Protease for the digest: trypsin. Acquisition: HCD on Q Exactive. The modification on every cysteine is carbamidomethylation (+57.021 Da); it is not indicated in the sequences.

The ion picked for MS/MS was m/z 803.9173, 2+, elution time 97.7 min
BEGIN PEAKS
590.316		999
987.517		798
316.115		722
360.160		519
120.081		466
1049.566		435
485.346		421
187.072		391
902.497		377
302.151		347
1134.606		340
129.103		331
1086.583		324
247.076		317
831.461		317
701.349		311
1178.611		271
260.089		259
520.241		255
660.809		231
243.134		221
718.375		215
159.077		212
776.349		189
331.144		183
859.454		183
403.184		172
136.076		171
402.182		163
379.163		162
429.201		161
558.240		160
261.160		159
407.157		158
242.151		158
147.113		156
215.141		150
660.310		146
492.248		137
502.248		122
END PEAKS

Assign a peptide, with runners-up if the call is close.
DAELEFAIQPSTTGK, very likely

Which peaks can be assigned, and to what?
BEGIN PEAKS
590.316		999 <y6>
987.517		798 <unassigned>
316.115		722 <b3>
360.160		519 <unassigned>
120.081		466 <Imm-F>
1049.566		435 <y10>
485.346		421 <unassigned>
187.072		391 <b2>
902.497		377 <y9>
302.151		347 <unassigned>
1134.606		340 <unassigned>
129.103		331 <y1-H2O>
1086.583		324 <unassigned>
247.076		317 <unassigned>
831.461		317 <y8>
701.349		311 <y7-NH3>
1178.611		271 <y11>
260.089		259 <unassigned>
520.241		255 <unassigned>
660.809		231 <unassigned>
243.134		221 <int. EL>
718.375		215 <y7>
159.077		212 <a2>
776.349		189 <b7>
331.144		183 <unassigned>
859.454		183 <unassigned>
403.184		172 <unassigned>
136.076		171 <unassigned>
402.182		163 <unassigned>
379.163		162 <unassigned>
429.201		161 <b4>
558.240		160 <b5>
261.160		159 <unassigned>
407.157		158 <unassigned>
242.151		158 <int. IQ>
147.113		156 <y1>
215.141		150 <int. EL-CO>
660.310		146 <unassigned>
492.248		137 <unassigned>
502.248		122 <unassigned>
END PEAKS